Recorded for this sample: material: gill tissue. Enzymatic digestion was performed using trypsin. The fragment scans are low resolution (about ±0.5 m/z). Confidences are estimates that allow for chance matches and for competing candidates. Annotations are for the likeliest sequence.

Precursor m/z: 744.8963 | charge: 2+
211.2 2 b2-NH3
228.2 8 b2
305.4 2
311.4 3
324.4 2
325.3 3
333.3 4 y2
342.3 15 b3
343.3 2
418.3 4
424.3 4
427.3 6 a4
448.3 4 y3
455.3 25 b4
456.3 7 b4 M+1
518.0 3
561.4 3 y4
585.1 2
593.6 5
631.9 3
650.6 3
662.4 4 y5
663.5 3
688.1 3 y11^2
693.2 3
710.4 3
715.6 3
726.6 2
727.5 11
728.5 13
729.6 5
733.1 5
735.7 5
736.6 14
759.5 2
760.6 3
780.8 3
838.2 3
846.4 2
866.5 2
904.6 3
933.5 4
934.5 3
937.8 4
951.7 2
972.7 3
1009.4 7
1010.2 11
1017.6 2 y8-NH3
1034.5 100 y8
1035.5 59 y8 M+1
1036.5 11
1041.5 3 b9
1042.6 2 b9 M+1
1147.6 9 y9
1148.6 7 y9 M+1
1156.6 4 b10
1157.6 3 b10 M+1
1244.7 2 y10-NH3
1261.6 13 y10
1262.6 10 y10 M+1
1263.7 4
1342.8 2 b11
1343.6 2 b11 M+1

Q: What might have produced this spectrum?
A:
  NLNIPFQTIDWK: almost certain

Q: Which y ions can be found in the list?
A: y2, y3, y4, y5, y8, y9, y10 and y11.